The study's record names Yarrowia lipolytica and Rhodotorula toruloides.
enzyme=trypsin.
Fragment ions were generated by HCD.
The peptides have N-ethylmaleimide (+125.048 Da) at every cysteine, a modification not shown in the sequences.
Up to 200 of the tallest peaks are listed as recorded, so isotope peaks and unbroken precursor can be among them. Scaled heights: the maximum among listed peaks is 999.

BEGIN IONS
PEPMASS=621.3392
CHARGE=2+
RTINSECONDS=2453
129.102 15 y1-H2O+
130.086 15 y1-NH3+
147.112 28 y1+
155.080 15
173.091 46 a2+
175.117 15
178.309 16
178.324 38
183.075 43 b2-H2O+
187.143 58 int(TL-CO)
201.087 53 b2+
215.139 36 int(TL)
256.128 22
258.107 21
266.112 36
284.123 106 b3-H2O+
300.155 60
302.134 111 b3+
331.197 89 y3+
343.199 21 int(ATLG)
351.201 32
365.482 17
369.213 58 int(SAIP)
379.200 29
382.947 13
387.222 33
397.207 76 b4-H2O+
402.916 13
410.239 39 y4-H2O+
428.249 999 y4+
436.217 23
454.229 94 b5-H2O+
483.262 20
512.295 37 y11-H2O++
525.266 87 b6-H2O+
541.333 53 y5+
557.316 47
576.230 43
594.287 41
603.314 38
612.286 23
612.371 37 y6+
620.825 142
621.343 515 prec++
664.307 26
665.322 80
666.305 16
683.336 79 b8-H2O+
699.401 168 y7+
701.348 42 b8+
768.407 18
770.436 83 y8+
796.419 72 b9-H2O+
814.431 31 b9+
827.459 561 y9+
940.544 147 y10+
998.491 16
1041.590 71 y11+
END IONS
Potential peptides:
* EATLGASAIPPSK (confidence 0.99)
Mods: none | Molecular formula: C54H92N14O19 | Monoisotopic mass: 1240.6663 Da | Precursor mass error: -2.0 ppm | Intensity explained: 81% | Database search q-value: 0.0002 | Precursor neutral mass: 1240.664 Da | Order taken from the database: E1-A2, P11-S12